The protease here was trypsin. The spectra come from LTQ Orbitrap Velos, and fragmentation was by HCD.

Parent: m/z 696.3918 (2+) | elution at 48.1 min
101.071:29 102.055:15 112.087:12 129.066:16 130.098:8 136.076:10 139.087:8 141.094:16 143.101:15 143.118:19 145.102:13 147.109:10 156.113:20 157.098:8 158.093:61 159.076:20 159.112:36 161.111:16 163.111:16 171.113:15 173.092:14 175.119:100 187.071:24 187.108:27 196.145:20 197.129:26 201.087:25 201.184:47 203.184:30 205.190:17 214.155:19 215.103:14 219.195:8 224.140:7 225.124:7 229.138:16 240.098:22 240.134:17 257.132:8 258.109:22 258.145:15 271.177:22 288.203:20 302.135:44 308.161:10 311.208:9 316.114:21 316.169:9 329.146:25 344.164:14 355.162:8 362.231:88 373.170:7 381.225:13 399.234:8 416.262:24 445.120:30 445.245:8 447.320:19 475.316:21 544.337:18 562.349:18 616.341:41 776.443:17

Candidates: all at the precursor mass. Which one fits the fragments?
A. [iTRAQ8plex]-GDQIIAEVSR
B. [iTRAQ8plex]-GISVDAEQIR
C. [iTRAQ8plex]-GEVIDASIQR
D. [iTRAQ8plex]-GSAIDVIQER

B: [iTRAQ8plex]-GISVDAEQIR.

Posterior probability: 0.99
Fragment assignments: {"y1": 175.119, "b1": 362.231, "y1-17": 158.093, "int. SVD": 302.135, "y5": 616.341, "Q immonium": 101.071, "int. AEQ": 329.146, "y3": 416.262, "y2-17": 271.177, "b2": 475.316, "int. DAE": 316.114, "y2": 288.203, "a2": 447.320, "b3-18": 544.337, "b3": 562.349, "b5": 776.443, "E immonium": 102.055, "R-17 immonium": 112.087, "y3-17": 399.234, "int. SVDA": 373.170}